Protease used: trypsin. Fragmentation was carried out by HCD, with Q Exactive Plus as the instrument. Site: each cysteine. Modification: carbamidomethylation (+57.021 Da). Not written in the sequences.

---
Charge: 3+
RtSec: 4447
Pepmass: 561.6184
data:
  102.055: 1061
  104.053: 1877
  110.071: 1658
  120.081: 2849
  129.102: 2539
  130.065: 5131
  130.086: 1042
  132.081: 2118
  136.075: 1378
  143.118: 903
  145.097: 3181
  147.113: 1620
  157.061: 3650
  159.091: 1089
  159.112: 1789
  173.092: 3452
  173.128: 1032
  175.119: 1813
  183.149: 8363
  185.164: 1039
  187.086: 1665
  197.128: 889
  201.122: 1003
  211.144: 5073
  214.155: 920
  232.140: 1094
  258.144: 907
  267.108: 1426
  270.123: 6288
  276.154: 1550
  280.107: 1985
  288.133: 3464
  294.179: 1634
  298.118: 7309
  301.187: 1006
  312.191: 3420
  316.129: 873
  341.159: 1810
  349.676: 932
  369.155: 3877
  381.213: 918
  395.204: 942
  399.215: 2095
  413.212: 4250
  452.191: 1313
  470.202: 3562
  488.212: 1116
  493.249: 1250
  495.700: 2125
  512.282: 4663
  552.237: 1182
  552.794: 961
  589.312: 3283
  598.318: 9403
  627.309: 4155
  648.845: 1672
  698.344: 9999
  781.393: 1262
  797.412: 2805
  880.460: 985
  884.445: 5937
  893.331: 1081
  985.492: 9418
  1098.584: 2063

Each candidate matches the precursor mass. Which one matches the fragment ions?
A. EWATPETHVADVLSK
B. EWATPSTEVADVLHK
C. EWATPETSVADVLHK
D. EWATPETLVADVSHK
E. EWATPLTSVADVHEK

EWATPLTSVADVHEK, labeled E. b and y ions matched in the spectrum: 6 for A, 6 for B, 6 for C, 6 for D and 17 for E.

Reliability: confident
Peak labels: 147.113 y1; 276.154 y2; 413.212 y3; 512.282 y4; 627.309 y5; 349.676 y6(2+); 797.412 y7; 399.215 y7(2+); 884.445 y8; 493.249 y9(2+); 1098.584 y10; 598.318 y11(2+); 648.845 y12(2+); 316.129 b2; 488.212 b4; 698.344 b6; 985.492 b9; 129.102 y1-18; 130.086 y1-17; 258.144 y2-18; 395.204 y3-18; 341.159 y6-17(2+); 589.312 y11-18(2+); 298.118 b2-18; 369.155 b3-18; 470.202 b4-18; 781.393 b7-18; 102.055 a1; 288.133 a2; 145.097 internal-AT-28; 173.092 internal-AT; 183.149 internal-PL-28; 211.144 internal-PL; 267.108 internal-HE; 294.179 internal-TPL-18; 312.191 internal-TPL; 110.071 H immonium; 159.091 W immonium